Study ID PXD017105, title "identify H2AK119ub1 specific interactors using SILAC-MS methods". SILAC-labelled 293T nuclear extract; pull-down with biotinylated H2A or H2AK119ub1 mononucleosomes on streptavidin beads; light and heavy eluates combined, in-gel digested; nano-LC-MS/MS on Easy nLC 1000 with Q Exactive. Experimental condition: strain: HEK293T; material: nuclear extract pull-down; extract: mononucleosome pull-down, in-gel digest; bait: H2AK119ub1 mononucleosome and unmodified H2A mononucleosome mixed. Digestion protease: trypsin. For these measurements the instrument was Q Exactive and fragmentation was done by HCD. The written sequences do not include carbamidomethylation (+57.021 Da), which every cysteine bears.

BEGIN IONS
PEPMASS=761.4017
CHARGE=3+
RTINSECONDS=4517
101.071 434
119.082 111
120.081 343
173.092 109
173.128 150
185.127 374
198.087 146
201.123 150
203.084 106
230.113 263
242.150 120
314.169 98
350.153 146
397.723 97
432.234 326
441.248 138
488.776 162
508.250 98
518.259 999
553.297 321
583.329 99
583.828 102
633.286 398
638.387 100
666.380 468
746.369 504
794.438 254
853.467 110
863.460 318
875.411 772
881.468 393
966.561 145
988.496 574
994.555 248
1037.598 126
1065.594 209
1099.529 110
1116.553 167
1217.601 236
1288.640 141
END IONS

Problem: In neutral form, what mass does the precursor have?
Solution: 2281.183 Da = 3 × (m/z − 1.00728).

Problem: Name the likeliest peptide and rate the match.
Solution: AR(+10)DSLIQSLATQLELDGFER(+10) (confident, 99%)

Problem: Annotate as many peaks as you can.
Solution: 101.071: Q immonium | 120.081: F immonium | 173.092: int. AT | 173.128: int. SL-CO | 185.127: y1 | 201.123: int. SL | 230.113: int. TQ | 242.150: int. IQ | 314.169: y2 | 397.723: b7²⁺ | 432.234: b8-H2O²⁺ | 488.776: b9-H2O²⁺ | 518.259: y4 | 553.297: b5 | 583.828: b11²⁺ | 633.286: y5 | 638.387: a6 | 666.380: b6 | 746.369: y6 | 794.438: b7 | 863.460: b8-H2O | 875.411: y7 | 881.468: b8 | 966.561: a9 | 988.496: y8 | 994.555: b9 | 1037.598: a10 | 1065.594: b10 | 1099.529: y9-NH3 | 1116.553: y9 | 1217.601: y10 | 1288.640: y11

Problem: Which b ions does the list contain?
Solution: b5, b6, b7, b8, b9, b10 and b11.

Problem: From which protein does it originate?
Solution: DNA repair protein RAD50 (RAD50, Q92878), residues 366 to 385.

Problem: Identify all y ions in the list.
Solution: y1, y2, y4, y5, y6, y7, y8, y9, y10 and y11.